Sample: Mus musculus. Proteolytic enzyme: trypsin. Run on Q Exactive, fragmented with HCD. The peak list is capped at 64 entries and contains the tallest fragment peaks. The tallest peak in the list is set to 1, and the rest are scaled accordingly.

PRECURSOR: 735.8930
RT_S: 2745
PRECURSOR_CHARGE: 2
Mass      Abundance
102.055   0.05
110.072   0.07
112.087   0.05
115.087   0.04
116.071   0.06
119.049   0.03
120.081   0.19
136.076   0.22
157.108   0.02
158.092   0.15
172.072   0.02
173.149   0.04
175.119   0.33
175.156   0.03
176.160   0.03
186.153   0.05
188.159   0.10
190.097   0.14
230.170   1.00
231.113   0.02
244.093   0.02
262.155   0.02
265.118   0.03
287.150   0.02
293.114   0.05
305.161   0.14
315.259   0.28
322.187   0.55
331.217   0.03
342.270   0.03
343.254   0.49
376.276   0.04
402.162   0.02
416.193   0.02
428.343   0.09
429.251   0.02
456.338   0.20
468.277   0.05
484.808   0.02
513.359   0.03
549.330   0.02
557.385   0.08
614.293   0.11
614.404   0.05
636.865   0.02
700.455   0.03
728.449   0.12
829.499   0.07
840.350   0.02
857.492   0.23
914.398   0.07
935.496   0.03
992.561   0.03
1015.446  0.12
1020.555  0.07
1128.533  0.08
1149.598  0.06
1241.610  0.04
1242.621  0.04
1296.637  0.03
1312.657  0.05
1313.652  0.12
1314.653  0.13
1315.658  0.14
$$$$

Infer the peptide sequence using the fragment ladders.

For precursor m/z 735.8930 and charge 2+: neutral mass 1469.771 Da.

Here is the y series, read from the C-terminus and starting from water plus a proton (19.018):
y1 175.119: +156.101 = R
y2 322.187: +147.068 = F
y4 614.293: +292.106 = a mass that would fit E + Y
y 914.398: +300.105 = a mass that would fit H + Y, or N + W
y 1015.446: +101.048 = T
y 1128.533: +113.087 = L/I
Delta (MH+ - last y): 342.25 = L/I with the terminal +229.16

b-ion ladder, read starting at the N-terminus, from a single proton (1.007):
b1 343.254: +342.247 = L/I with the terminal +229.16
b2 456.338: +113.084 = L/I
b3 557.385: +101.047 = T
b4 614.404: +57.019 = G
b5 728.449: +114.045 = N
b6 857.492: +129.043 = E
b7 1020.555: +163.063 = Y
b8 1149.598: +129.043 = a mass that would fit E
The gap from the last b ion to the whole peptide (MH+, less water) is 303.17, which corresponds to a mass that would fit F + R

Reading, N- to C-terminus: [TMT6plex]-LLTGNEY[129.043]FR (unresolved stretches are given as masses). I and L are not distinguished.

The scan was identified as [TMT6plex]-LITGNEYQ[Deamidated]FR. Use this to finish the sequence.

Gap 129.043 -> Q[Deamidated] (129.043)
The peptide's calculated mass is 1469.772 Da.

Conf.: 0.99
Explained peaks:
imm(E)	102.06
imm(R-NH3)	112.09
imm(F)	120.08
imm(Y)	136.08
y1-H2O	157.11
y1-NH3	158.09
int(GN)	172.07
y1	175.12
whole tag	230.17
int(NE)	244.09
int(EY-CO)	265.12
int(EY)	293.11
y2-NH3	305.16
a1	315.26
y2	322.19
b1	343.25
int(TGNE)	402.16
a2	428.34
b2	456.34
b3	557.39
y4	614.29
b4	614.40
a5	700.46
b5	728.45
a6	829.50
y6-NH3	840.35
b6	857.49
y7	914.40
a7	992.56
y8	1015.45
b7	1020.56
y9	1128.53
b8	1149.60